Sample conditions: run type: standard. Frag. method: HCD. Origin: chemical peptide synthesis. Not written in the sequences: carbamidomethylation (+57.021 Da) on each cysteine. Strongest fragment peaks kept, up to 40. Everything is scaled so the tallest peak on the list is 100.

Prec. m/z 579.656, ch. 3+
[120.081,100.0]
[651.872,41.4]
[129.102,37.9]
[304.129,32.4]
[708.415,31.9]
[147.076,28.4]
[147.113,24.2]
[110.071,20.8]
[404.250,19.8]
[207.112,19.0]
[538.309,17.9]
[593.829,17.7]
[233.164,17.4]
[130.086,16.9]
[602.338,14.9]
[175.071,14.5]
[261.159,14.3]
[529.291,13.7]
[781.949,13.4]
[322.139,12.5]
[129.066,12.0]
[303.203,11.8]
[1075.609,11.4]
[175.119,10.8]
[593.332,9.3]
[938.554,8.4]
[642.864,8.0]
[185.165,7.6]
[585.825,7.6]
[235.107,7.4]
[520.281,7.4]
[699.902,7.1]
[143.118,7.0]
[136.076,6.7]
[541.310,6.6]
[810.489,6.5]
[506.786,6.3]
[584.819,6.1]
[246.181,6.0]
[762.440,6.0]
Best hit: SSFLVQHQRIHTGVK [very strong, 99%]
Elemental formula: C77H125N25O21; Monoisotopic mass: 1735.9482 Da; Explained intensity: 86%; Bonds covered: 12 of 14
Matched peaks: 110.07: immonium H | 120.08: immonium F | 129.10: y1-H2O | 130.09: y1-NH3 | 147.08: a2 | 147.11: y1 | 175.07: b2 | 207.11: int(SF-CO) | 233.16: int(FL-CO) | 235.11: int(SF) | 246.18: y2 | 261.16: int(FL) | 303.20: y3 | 304.13: b3-H2O | 322.14: b3 | 404.25: y4 | 538.31: y9²⁺ | 541.31: y5 | 593.33: y10-H2O²⁺ | 593.83: y10-NH3²⁺ | 602.34: y10²⁺ | 642.86: y11-H2O²⁺ | 651.87: y11²⁺ | 699.90: y12-NH3²⁺ | 708.42: y12²⁺ | 781.95: y13²⁺ | 810.49: y7 | 938.55: y8 | 1075.61: y9